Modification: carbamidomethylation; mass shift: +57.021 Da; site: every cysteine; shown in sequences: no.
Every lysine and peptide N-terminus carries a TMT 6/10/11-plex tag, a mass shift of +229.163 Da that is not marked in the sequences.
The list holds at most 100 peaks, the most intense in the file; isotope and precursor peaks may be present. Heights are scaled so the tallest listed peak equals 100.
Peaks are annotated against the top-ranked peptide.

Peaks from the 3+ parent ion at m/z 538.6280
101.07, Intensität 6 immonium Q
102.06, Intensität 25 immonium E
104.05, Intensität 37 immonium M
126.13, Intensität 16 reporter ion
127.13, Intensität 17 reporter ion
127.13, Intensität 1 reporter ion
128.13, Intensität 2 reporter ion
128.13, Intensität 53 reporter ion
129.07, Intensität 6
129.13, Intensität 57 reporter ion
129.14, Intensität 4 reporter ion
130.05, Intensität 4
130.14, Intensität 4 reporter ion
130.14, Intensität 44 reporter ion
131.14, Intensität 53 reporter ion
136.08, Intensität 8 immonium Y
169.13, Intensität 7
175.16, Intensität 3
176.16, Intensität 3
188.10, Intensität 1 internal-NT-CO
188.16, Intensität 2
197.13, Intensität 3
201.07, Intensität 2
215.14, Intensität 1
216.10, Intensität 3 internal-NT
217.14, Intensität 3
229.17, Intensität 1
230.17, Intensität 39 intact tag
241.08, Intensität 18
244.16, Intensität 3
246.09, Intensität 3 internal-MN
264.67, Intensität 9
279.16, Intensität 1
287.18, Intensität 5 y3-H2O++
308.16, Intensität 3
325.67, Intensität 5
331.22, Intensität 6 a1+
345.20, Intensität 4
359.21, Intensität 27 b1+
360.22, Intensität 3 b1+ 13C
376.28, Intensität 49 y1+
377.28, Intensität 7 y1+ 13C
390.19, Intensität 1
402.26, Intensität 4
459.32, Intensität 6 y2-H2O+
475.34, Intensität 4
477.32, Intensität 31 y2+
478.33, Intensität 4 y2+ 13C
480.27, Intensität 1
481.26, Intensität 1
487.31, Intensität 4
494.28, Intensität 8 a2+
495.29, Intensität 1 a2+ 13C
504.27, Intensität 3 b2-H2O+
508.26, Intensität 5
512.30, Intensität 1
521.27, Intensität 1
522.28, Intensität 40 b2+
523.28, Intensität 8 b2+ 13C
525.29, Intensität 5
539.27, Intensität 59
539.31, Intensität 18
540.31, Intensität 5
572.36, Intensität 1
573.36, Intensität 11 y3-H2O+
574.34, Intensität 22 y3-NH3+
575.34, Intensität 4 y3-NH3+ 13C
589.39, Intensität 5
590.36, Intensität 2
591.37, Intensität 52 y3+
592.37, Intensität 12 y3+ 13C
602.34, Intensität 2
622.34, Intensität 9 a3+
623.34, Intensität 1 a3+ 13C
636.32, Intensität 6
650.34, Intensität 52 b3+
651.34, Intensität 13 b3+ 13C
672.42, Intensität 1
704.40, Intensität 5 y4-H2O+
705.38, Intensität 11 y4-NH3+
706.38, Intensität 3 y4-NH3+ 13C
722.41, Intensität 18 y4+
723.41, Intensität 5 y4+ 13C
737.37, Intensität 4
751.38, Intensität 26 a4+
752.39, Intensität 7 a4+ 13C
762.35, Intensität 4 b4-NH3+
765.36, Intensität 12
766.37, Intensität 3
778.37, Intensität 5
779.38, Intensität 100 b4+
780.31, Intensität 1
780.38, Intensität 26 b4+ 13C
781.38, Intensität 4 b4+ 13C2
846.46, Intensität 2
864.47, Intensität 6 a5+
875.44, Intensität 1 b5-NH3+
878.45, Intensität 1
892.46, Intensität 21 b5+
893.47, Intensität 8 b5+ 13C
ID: EYQELMNTK
Est. probability: 99%
Formula: C65[13C]8H118N14[15N]2O22S; Calculated monoisotopic mass: 1612.8536 Da; Error: +5.3 ppm; Share of listed intensity explained: 81%; Order not fixed by the main ion series: none

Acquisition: In terms of species, the sample is from Mus musculus. Conditions of this sample: material: pancreatic islets; extract: acyl-RAC palmitoylated protein enrichment. Proteolysis was carried out with trypsin. The instrument in this experiment was Q Exactive HF.